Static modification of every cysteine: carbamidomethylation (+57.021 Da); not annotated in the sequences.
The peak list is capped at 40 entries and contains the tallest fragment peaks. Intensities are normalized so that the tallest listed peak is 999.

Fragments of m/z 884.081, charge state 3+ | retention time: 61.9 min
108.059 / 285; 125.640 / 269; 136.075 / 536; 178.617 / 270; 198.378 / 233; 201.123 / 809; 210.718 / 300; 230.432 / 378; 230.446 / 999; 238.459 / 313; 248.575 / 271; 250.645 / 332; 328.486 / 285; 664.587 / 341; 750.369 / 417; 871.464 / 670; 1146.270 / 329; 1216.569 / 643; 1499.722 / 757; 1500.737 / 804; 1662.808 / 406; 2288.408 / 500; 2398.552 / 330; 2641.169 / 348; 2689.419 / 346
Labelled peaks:
871.46 y7
1216.57 y10
1499.72 y13
750.37 y13²⁺
1662.81 y14
201.12 a2
136.08 Y immonium
1500.74 y13 iso1
Peptide call: EVSSADNVSVYPSVSEEPVENKER, probability 60% / another sequence or form, probability 40%

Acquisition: The analysed material came from Homo sapiens. Recorded for this sample: strain: HEK293T; material: cells, streptavidin pull-down of biotinylated proteins; treatment: biotin; dose: 500 µM biotin; time: 0.5 h biotin labelling; medium: DMEM with 10% fetal bovine serum. Digestion protease: trypsin. Spectra were recorded on LTQ Orbitrap Velos using HCD fragmentation.